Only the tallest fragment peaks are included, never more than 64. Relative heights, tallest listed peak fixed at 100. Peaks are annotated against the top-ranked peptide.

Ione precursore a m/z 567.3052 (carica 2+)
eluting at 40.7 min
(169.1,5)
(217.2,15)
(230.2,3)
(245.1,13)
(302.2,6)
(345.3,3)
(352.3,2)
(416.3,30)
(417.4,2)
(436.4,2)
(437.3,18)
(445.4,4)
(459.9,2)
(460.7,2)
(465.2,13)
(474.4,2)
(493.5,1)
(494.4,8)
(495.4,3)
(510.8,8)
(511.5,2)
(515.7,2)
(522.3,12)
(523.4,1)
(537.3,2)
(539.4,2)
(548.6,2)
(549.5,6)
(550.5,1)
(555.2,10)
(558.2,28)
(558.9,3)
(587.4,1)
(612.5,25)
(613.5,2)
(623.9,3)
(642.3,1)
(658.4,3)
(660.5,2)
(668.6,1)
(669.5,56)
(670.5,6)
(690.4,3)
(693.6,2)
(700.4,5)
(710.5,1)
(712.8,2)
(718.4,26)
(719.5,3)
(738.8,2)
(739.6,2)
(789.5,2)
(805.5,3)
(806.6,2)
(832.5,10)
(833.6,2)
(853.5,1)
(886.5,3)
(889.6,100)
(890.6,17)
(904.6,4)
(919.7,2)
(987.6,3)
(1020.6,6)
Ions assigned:
* 217.2 = a2
* 230.2 = y2-H2O
* 245.1 = b2
* 416.3 = y4
* 417.4 = y4 iso1
* 437.3 = a4
* 445.4 = y9 2+
* 465.2 = b4
* 494.4 = a5
* 510.8 = y10 2+
* 522.3 = b5
* 523.4 = b5 iso1
* 558.2 = prec-H2O 2+
* 612.5 = y6
* 613.5 = y6 iso1
* 669.5 = y7
* 670.5 = y7 iso1
* 700.4 = b7-H2O
* 718.4 = b7
* 719.5 = b7 iso1
* 832.5 = y8
* 833.6 = y8 iso1
* 886.5 = b9
* 889.6 = y9
* 890.6 = y9 iso1
* 987.6 = b10
* 1020.6 = y10
Call: IMGYGPVPATK
Estimated confidence: very high, 99%
Could also be: nothing close
Mods: none
Chemical formula: C52H84N12O14S
Mass error: +0.7 ppm
Matched intensity: 81%
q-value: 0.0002

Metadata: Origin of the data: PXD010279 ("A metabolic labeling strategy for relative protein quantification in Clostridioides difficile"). Biological source: Clostridioides difficile 630. Recorded for this sample: strain: 630Δerm; material: cells; extract: cytosolic protein fraction; medium: brain heart infusion (BHI) complex medium; time: late exponential phase; internal standard: 15N-labelled cells grown on 15N-CDCM. The peptides come from proteins digested with trypsin. Fragmentation was carried out by CID, with LTQ Orbitrap Velos as the instrument. Low-resolution MS/MS; allow 0.5 m/z on fragment masses.